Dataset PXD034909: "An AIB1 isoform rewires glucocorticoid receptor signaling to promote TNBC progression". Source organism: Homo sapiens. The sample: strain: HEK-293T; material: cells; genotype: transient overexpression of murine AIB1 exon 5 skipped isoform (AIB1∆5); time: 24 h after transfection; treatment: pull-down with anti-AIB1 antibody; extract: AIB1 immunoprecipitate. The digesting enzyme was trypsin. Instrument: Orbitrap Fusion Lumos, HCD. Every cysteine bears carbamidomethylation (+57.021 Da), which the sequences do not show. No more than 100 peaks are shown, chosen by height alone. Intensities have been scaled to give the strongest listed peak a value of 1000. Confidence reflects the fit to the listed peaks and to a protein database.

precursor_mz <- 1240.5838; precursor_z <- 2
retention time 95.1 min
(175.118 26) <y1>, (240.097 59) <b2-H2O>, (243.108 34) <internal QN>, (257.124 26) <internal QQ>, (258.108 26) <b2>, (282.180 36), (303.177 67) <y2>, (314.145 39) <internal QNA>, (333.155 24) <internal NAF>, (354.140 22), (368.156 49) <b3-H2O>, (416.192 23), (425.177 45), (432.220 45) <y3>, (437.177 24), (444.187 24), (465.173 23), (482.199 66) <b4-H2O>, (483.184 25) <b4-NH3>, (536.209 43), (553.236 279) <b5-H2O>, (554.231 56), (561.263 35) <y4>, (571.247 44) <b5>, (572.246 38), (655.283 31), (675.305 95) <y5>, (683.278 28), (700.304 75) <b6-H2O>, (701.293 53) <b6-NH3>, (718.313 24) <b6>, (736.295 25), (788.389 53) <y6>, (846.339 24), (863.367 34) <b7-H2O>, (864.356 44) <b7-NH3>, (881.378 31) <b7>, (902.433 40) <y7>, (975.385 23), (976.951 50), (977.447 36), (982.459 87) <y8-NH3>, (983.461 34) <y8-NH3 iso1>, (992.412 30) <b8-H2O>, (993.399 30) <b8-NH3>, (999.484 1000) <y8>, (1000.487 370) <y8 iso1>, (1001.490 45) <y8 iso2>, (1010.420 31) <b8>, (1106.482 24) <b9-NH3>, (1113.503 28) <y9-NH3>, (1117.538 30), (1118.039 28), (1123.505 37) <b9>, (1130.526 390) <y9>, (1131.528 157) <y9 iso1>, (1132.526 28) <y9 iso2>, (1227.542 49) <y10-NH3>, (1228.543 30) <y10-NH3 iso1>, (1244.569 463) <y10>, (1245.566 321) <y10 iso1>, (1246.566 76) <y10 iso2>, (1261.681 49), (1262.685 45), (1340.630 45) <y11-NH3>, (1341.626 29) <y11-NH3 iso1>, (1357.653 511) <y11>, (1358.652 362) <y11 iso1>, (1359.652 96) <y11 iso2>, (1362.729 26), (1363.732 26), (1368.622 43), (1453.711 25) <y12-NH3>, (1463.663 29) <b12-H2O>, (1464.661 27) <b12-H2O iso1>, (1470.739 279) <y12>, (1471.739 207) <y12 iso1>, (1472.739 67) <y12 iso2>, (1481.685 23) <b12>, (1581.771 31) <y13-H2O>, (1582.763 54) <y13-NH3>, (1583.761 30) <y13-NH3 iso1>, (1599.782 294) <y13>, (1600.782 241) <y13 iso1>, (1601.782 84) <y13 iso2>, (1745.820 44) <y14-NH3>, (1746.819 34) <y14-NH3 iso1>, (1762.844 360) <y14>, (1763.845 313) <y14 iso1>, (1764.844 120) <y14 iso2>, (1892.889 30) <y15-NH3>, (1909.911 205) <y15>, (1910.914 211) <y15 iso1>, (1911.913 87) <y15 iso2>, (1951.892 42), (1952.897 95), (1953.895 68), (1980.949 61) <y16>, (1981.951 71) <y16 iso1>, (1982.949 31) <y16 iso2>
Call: EQQNAFYEILNMPNLNEEQR (firm, 99%)
Molecular formula: C106H162N30O37S
Precursor error: +3.7 ppm
Bonds covered: 17 of 19
Neutral mass: 2479.153 Da
Order not fixed by the main ion series: E1-Q2, Q3-N4